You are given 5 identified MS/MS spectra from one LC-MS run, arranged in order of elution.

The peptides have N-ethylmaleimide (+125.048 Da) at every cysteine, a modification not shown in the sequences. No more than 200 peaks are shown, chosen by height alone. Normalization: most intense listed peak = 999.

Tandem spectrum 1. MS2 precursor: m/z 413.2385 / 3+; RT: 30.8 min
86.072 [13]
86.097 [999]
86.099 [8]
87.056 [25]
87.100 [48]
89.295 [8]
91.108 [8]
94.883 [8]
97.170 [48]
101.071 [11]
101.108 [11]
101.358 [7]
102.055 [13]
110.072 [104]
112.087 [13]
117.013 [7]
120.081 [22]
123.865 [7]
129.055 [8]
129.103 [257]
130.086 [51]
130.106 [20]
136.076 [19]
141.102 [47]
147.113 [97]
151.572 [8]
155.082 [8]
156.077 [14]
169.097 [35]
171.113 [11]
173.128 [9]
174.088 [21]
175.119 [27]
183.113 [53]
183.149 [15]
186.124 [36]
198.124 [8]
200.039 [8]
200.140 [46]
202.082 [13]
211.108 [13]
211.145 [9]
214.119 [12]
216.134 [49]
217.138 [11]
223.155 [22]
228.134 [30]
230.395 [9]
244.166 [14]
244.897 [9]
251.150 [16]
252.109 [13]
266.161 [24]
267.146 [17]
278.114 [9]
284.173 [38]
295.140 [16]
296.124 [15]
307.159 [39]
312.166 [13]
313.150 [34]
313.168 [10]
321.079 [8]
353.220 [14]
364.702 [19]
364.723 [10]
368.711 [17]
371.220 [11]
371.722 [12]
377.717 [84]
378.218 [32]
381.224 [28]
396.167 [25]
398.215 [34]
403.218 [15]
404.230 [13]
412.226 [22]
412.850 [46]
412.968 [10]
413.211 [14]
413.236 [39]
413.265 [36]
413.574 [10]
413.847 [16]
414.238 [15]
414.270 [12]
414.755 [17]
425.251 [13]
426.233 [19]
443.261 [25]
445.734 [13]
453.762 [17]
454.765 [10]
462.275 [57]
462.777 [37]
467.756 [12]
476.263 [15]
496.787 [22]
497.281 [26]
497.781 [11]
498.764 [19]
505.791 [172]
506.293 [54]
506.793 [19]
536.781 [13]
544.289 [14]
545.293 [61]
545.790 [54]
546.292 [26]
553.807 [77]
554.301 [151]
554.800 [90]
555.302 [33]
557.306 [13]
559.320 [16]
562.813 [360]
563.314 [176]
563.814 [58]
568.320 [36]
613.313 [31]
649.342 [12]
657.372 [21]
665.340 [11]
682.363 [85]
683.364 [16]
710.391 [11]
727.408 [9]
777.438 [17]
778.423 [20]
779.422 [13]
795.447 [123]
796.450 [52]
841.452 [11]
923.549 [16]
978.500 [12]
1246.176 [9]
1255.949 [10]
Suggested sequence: INSKLNGINHK (0.99)
Theoretical neutral mass: 1236.6939 Da | Mass error: -0.2 ppm | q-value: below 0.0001 | Order taken from the database: none
Fragment assignments:
- 86.097: imm L/I
- 87.056: imm N
- 87.100: imm L/I iso1
- 101.108: imm K
- 110.072: imm H
- 129.103: y1-H2O+
- 130.086: y1-NH3+
- 130.106: y1-H2O+ iso1
- 147.113: y1+
- 171.113: GI internal
- 174.088: NS-CO internal
- 198.124: SK-H2O internal
- 200.140: a2+
- 202.082: NS internal
- 211.108: b2-NH3+
- 216.134: SK internal
- 217.138: SK internal iso1
- 228.134: b2+
- 252.109: NH internal
- 266.161: y2-H2O+
- 267.146: y2-NH3+
- 284.173: y2+
- 398.215: y3+
- 413.236: precursor+++
- 413.574: precursor+++ iso1
- 425.251: b4-H2O+
- 426.233: b4-NH3+
- 443.261: b4+
- 453.762: y8-NH3++
- 462.275: y8++
- 462.777: y8++ iso1
- 496.787: y9-H2O++
- 497.281: y9-NH3++
- 497.781: y9-NH3++ iso1
- 505.791: y9++
- 506.293: y9++ iso1
- 506.793: y9++ iso2
- 553.807: y10-H2O++
- 554.301: y10-NH3++
- 554.800: y10-NH3++ iso1
- 555.302: y10-NH3++ iso2
- 562.813: y10++
- 563.314: y10++ iso1
- 563.814: y10++ iso2
- 568.320: y5+
- 665.340: y6-NH3+
- 682.363: y6+
- 683.364: y6+ iso1
- 710.391: b7-NH3+
- 727.408: b7+
- 778.423: y7-NH3+
- 779.422: y7-NH3+ iso1
- 795.447: y7+
- 796.450: y7+ iso1
- 923.549: y8+

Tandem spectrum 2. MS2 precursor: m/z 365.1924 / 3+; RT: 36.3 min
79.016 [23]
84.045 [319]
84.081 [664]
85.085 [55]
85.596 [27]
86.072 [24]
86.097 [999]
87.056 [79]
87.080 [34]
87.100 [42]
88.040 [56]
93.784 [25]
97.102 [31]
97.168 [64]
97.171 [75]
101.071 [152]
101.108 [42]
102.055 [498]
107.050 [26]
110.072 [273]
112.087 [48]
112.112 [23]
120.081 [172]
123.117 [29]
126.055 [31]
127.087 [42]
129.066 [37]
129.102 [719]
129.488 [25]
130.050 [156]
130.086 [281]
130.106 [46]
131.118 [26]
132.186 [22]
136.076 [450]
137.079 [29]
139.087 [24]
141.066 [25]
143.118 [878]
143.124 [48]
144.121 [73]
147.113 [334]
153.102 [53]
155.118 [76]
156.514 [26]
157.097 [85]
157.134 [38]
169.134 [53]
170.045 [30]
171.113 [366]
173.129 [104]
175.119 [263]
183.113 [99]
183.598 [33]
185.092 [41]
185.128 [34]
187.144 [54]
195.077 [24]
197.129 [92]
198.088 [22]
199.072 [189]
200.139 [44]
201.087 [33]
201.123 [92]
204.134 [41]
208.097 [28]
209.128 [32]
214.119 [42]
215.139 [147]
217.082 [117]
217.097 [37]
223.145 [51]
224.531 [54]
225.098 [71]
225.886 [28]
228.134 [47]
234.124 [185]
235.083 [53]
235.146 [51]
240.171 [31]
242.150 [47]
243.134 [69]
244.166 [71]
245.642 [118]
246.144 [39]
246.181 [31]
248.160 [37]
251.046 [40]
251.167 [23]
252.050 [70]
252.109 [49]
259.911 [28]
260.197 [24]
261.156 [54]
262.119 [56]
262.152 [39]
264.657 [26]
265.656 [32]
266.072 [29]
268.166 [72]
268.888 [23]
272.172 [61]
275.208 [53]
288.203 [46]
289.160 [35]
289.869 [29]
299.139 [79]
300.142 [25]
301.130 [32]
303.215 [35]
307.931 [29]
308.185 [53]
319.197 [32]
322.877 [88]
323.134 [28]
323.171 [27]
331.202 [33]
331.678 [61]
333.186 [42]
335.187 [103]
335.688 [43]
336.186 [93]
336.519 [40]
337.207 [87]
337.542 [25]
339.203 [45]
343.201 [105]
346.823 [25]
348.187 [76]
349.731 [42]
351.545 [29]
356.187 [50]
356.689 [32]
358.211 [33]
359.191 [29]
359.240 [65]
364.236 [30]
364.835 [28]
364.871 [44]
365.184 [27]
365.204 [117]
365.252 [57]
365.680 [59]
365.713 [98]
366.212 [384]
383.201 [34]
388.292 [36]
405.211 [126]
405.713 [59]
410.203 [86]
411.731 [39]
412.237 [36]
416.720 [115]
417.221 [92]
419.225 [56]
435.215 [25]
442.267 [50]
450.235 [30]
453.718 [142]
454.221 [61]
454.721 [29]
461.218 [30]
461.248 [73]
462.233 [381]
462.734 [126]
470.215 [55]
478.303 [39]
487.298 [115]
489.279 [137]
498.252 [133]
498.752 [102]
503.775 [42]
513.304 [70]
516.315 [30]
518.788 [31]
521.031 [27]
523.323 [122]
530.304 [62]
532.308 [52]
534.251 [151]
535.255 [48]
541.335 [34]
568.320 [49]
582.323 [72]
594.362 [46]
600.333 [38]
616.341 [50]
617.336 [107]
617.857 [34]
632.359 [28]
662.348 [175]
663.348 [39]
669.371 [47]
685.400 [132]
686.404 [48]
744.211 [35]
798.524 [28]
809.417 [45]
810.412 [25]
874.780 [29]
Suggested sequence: AVNFKDASGGK (0.99)
Theoretical neutral mass: 1092.5564 Da | Mass error: -0.9 ppm | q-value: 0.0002 | Order taken from the database: A1-V2
Fragment assignments:
- 84.081: imm K-NH3
- 85.085: imm K-NH3 iso1
- 87.056: imm N
- 88.040: imm D
- 101.108: imm K
- 120.081: imm F
- 129.102: y1-H2O+
- 130.086: y1-NH3+
- 143.118: a2+
- 144.121: a2+ iso1
- 147.113: y1+
- 153.102: b2-H2O+
- 171.113: b2+
- 204.134: y2+
- 261.156: y3+
- 331.678: y7++
- 348.187: y4+
- 359.191: precursor-H2O+++
- 405.211: y8++
- 405.713: y8++ iso1
- 419.225: y5+
- 453.718: y9-NH3++
- 454.221: y9-NH3++ iso1
- 454.721: y9-NH3++ iso2
- 462.233: y9++
- 462.734: y9++ iso1
- 489.279: VNFK internal
- 534.251: y6+
- 535.255: y6+ iso1
- 662.348: y7+
- 663.348: y7+ iso1
- 809.417: y8+

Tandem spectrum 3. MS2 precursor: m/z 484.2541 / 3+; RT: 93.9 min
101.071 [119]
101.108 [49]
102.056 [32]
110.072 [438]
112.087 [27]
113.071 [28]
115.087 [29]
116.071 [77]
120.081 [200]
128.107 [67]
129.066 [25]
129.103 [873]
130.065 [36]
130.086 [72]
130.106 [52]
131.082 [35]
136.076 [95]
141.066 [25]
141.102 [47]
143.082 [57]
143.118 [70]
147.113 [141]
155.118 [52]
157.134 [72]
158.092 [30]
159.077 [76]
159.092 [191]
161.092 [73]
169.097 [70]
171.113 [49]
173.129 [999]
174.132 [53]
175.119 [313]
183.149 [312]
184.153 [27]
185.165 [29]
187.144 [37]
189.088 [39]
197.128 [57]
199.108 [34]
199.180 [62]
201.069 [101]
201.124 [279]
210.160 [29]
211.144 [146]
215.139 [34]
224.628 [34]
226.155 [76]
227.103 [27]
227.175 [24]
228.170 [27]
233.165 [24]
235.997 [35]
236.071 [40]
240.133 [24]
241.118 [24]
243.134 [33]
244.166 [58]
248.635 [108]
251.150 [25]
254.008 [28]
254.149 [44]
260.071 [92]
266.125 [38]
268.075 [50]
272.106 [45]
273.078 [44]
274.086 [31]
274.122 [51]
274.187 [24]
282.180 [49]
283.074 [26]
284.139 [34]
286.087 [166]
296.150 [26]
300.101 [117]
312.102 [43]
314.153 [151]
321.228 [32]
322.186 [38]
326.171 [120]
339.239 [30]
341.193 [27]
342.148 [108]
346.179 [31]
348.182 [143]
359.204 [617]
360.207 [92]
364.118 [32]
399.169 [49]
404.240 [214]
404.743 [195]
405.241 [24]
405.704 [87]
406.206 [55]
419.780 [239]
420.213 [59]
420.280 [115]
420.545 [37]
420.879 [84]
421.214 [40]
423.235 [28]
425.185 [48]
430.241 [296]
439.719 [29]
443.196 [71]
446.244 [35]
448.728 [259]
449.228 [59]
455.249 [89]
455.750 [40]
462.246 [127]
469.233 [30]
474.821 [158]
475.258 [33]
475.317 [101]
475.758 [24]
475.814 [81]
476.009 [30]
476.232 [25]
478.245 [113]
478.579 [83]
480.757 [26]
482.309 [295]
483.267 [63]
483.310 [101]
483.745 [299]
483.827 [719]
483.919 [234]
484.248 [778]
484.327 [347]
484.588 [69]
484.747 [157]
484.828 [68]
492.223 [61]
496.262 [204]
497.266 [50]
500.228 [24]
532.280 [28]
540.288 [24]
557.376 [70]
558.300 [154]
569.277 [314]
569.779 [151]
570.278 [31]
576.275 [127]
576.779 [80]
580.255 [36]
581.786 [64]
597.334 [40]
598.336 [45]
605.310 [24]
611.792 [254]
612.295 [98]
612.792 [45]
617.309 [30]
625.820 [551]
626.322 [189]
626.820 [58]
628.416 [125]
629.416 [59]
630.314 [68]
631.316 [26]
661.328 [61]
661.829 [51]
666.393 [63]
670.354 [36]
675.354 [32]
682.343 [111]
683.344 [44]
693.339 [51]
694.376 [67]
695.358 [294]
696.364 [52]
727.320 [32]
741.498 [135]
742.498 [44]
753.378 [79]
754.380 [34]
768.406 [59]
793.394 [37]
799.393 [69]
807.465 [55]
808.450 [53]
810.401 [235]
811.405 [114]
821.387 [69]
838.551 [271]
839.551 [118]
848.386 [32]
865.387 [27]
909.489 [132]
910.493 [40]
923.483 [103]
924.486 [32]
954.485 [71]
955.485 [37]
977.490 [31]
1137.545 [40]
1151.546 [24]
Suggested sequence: TVICTIHQPSAR (0.99)
Theoretical neutral mass: 1449.7398 Da | Mass error: +0.4 ppm | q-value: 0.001 | Order taken from the database: P9-A11
Fragment assignments:
- 101.071: imm Q
- 110.072: imm H
- 112.087: imm R-NH3
- 158.092: y1-NH3+
- 173.129: a2+
- 174.132: a2+ iso1
- 175.119: y1+
- 201.124: b2+
- 348.182: y6++
- 425.185: ICT-H2O internal
- 430.241: y4+
- 443.196: ICT internal
- 446.244: y8-H2O++
- 455.249: y8++
- 455.750: y8++ iso1
- 540.288: y5-H2O+
- 558.300: y5+
- 569.277: y9++
- 569.779: y9++ iso1
- 570.278: y9++ iso2
- 580.255: CTIH internal
- 617.309: y10-NH3++
- 625.820: y10++
- 626.322: y10++ iso1
- 626.820: y10++ iso2
- 630.314: b11-NH3++
- 675.354: y11++
- 695.358: y6+
- 696.364: y6+ iso1
- 808.450: y7+
- 909.489: y8+
- 910.493: y8+ iso1
- 1137.545: y9+
Looks chimeric with: KVACIGAWHPSR, charge 3, m/z 483.92; its peaks: b2+ 228.170, y3+ 359.204, y4+ 496.262, y5+ 682.343, y6+ 753.378, b7+ 768.406, y7+ 810.401, y8+ 923.483, b8+ 954.485, y9+ 1151.546

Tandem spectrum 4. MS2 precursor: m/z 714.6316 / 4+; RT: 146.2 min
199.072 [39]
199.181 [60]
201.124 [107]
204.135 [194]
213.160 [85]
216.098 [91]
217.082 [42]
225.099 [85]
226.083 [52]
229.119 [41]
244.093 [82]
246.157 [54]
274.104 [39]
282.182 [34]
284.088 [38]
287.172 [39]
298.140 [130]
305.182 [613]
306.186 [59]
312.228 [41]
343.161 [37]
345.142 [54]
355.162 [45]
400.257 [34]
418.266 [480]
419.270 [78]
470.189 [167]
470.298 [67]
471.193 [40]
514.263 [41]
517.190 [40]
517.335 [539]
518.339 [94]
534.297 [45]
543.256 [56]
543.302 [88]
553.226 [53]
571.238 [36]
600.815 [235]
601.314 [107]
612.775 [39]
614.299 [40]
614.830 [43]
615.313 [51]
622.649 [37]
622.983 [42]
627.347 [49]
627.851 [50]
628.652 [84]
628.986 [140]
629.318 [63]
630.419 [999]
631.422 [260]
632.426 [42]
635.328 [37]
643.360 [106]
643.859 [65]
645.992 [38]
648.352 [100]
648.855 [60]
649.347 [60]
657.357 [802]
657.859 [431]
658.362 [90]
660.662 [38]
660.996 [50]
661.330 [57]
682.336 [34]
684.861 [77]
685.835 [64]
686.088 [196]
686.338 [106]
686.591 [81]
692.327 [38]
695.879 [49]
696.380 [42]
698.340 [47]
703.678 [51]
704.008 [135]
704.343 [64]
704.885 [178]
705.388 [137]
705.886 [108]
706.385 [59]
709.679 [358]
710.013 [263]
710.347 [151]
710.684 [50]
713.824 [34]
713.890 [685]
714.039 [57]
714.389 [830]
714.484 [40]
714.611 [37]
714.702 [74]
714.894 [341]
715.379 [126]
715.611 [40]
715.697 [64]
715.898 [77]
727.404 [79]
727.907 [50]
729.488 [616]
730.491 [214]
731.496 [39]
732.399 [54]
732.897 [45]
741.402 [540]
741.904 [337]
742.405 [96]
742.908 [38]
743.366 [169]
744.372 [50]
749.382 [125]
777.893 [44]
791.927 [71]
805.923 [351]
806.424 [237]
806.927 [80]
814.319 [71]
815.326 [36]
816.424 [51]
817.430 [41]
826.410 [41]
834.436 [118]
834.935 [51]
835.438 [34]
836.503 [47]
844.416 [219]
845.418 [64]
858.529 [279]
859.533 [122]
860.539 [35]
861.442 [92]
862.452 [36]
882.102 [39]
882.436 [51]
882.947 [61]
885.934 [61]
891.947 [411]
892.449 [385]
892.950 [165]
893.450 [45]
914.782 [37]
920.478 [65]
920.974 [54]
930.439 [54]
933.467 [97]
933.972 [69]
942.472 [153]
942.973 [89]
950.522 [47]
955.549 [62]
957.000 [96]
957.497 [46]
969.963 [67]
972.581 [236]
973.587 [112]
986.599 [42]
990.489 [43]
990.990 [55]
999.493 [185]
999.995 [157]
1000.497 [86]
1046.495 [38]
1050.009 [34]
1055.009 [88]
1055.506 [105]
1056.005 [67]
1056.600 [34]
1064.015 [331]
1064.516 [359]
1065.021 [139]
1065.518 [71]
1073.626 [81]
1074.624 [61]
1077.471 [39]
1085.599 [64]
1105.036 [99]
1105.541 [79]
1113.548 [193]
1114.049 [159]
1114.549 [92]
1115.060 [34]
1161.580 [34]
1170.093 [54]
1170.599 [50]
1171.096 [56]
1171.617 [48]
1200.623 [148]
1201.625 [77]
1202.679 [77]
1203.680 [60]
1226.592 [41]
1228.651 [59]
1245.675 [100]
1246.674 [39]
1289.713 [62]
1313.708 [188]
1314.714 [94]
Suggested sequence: IRDETQTKIDLPAEGDTNEVIVITGK (0.99)
Theoretical neutral mass: 2854.4924 Da | Mass error: +1.7 ppm | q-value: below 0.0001 | Order taken from the database: I1-E4, K8-I9, P12-A13, G25-K26
Fragment assignments:
- 199.072: DT-H2O internal
- 201.124: y4-NH3++
- 204.135: y2+
- 213.160: VI internal
- 216.098: TN internal
- 217.082: DT internal
- 226.083: NE-H2O internal
- 229.119: ID internal
- 244.093: NE internal
- 274.104: GDT internal
- 282.182: LPA internal
- 287.172: y3-H2O+
- 298.140: PAE internal
- 305.182: y3+
- 306.186: y3+ iso1
- 312.228: VIV internal
- 343.161: NEV internal
- 345.142: TNE internal
- 355.162: PAEG internal
- 400.257: y4-H2O+
- 418.266: y4+
- 419.270: y4+ iso1
- 470.189: PAEGD internal
- 470.298: KIDL internal
- 471.193: PAEGD internal iso1
- 514.263: b4+
- 517.335: y5+
- 518.339: y5+ iso1
- 534.297: b9-H2O++
- 543.302: b9++
- 571.238: PAEGDT internal
- 600.815: b10++
- 601.314: b10++ iso1
- 614.830: y12-NH3++
- 615.313: b5+
- 628.652: b17+++
- 628.986: b17+++ iso1
- 629.318: b17+++ iso2
- 630.419: y6+
- 631.422: y6+ iso1
- 632.426: y6+ iso2
- 648.352: b11-H2O++
- 648.855: b11-H2O++ iso1
- 657.357: b11++
- 657.859: b11++ iso1
- 658.362: b11++ iso2
- 709.679: b19+++
- 710.013: b19+++ iso1
- 710.347: b19+++ iso2
- 710.684: b19+++ iso3
- 715.379: a6+
- 729.488: y7+
- 730.491: y7+ iso1
- 731.496: y7+ iso2
- 732.399: b13-H2O++
- 732.897: b13-H2O++ iso1
- 741.402: b13++
- 741.904: b13++ iso1
- 742.405: b13++ iso2
- 742.908: b13++ iso3
- 743.366: b6+
- 744.372: b6+ iso1
- 805.923: b14++
- 806.424: b14++ iso1
- 806.927: b14++ iso2
- 816.424: a7+
- 817.430: a7+ iso1
- 826.410: b7-H2O+
- 834.436: b15++
- 834.935: b15++ iso1
- 835.438: b15++ iso2
- 844.416: b7+
- 845.418: b7+ iso1
- 858.529: y8+
- 859.533: y8+ iso1
- 860.539: y8+ iso2
- 882.947: b16-H2O++
- 891.947: b16++
- 892.449: b16++ iso1
- 892.950: b16++ iso2
- 893.450: b16++ iso3
- 933.467: b17-H2O++
- 933.972: b17-H2O++ iso1
- 942.472: b17++
- 942.973: b17++ iso1
- 955.549: y9-NH3+
- 972.581: y9+
- 973.587: y9+ iso1
- 990.489: b18-H2O++
- 990.990: b18-H2O++ iso1
- 999.493: b18++
- 999.995: b18++ iso1
- 1000.497: b18++ iso2
- 1055.009: b19-H2O++
- 1055.506: b19-H2O++ iso1
- 1056.005: b19-H2O++ iso2
- 1056.600: y10-NH3+
- 1064.015: b19++
- 1064.516: b19++ iso1
- 1065.021: b19++ iso2
- 1065.518: b19++ iso3
- 1073.626: y10+
- 1074.624: y10+ iso1
- 1085.599: b9+
- 1105.036: b20-NH3++
- 1105.541: b20-NH3++ iso1
- 1113.548: b20++
- 1114.049: b20++ iso1
- 1114.549: b20++ iso2
- 1115.060: b20++ iso3
- 1161.580: b21-NH3++
- 1170.093: b21++
- 1170.599: b21++ iso1
- 1171.096: b21++ iso2
- 1171.617: y22++
- 1200.623: b10+
- 1201.625: b10+ iso1
- 1228.651: y12-NH3+
- 1245.675: y12+
- 1246.674: y12+ iso1
- 1313.708: b11+
- 1314.714: b11+ iso1

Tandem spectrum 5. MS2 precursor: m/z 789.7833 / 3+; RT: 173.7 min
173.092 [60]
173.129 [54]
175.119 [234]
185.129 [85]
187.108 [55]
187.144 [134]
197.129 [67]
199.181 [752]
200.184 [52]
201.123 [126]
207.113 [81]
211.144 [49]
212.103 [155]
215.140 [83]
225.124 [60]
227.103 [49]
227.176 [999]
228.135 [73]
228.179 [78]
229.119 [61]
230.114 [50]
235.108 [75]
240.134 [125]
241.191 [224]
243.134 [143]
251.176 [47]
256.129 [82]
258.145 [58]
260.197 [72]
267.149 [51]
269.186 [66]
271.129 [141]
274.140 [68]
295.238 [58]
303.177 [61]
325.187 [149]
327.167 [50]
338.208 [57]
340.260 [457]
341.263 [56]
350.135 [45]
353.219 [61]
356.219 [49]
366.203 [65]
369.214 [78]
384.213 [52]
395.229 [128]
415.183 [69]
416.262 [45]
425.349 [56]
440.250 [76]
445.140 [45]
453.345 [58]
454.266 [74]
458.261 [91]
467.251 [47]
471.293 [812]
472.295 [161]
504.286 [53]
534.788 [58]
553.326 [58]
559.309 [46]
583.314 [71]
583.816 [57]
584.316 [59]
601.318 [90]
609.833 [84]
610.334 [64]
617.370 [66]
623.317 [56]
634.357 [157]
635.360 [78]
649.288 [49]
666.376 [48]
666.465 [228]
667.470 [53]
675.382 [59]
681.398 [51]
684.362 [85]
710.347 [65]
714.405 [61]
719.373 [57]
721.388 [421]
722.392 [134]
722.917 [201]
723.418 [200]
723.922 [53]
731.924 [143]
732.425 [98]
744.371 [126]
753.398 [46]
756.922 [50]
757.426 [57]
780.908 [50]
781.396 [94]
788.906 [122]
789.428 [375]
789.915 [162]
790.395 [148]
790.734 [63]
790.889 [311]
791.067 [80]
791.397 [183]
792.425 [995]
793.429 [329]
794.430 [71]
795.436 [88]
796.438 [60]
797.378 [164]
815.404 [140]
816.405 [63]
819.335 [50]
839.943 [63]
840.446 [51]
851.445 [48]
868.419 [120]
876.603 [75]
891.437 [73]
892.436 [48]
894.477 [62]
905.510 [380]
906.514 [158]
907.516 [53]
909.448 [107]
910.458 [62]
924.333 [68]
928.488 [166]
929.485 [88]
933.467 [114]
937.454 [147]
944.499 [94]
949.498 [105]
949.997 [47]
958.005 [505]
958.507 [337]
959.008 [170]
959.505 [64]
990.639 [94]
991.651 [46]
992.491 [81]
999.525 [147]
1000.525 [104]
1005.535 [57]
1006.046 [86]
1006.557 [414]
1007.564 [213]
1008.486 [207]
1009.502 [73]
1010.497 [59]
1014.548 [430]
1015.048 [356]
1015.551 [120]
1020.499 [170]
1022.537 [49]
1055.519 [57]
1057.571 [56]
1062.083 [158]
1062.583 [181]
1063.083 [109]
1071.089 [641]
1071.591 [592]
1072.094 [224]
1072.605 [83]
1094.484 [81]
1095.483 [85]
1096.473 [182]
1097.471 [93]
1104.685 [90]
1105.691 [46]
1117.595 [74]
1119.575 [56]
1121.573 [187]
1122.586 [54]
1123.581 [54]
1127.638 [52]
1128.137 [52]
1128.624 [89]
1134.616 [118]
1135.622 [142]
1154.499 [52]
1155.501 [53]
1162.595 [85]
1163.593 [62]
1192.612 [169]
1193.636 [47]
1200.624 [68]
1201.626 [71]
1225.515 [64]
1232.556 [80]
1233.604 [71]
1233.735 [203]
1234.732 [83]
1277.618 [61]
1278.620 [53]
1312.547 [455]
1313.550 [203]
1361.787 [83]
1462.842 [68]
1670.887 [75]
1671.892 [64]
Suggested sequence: LLLLGRPLNNEQTIASYPNIK (0.99)
Theoretical neutral mass: 2366.3322 Da | Mass error: -1.7 ppm | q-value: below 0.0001 | Order taken from the database: G5-R6, P7-L8, P18-N19, I20-K21
Fragment assignments:
- 185.129: IA internal
- 187.144: TI-CO internal
- 197.129: TI-H2O internal
- 199.181: a2+
- 200.184: a2+ iso1
- 211.144: PL internal
- 212.103: PN internal
- 215.140: TI internal
- 227.176: b2+
- 228.135: LN internal
- 228.179: b2+ iso1
- 230.114: QT internal
- 260.197: y2+
- 325.187: PLN internal
- 340.260: b3+
- 341.263: b3+ iso1
- 425.349: a4+
- 453.345: b4+
- 454.266: y4-NH3+
- 471.293: y4+
- 472.295: y4+ iso1
- 617.370: b11++
- 634.357: y5+
- 635.360: y5+ iso1
- 666.465: b6+
- 667.470: b6+ iso1
- 681.398: b12++
- 721.388: y6+
- 722.392: y6+ iso1
- 722.917: b13-H2O++
- 723.418: b13-H2O++ iso1
- 723.922: b13-H2O++ iso2
- 731.924: b13++
- 732.425: b13++ iso1
- 792.425: y7+
- 793.429: y7+ iso1
- 794.430: y7+ iso2
- 851.445: y15++
- 876.603: b8+
- 905.510: y8+
- 906.514: y8+ iso1
- 907.516: y8+ iso2
- 949.498: y17-NH3++
- 949.997: y17-NH3++ iso1
- 958.005: y17++
- 958.507: y17++ iso1
- 959.008: y17++ iso2
- 959.505: y17++ iso3
- 990.639: b9+
- 991.651: b9+ iso1
- 1005.535: y18-H2O++
- 1006.046: y18-H2O++ iso1
- 1006.557: y9+
- 1007.564: y9+ iso1
- 1014.548: y18++
- 1015.048: y18++ iso1
- 1015.551: y18++ iso2
- 1062.083: y19-H2O++
- 1062.583: y19-H2O++ iso1
- 1063.083: y19-H2O++ iso2
- 1071.089: y19++
- 1071.591: y19++ iso1
- 1072.094: y19++ iso2
- 1104.685: b10+
- 1105.691: b10+ iso1
- 1117.595: y10-NH3+
- 1127.638: y20++
- 1128.137: y20++ iso1
- 1134.616: y10+
- 1135.622: y10+ iso1
- 1233.735: b11+
- 1234.732: b11+ iso1
- 1361.787: b12+
- 1462.842: b13+
Looks chimeric with: TATIAIANTWLTM[Oxidation]R, charge 2, m/z 789.92; its peaks: b2+ 173.092, y1+ 175.119, b3+ 274.140, b5+ 458.261, y7+ 937.454, y9+ 1121.573, y10+ 1192.612

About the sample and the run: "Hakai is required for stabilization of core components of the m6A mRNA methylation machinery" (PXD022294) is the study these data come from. The sample derives from Drosophila melanogaster. Experimental condition: strain: S2R+; material: cells; genotype: control knockdown (lacZ dsRNA). The protease here was trypsin. The instrument in this experiment was Q Exactive Plus; ions were fragmented by HCD.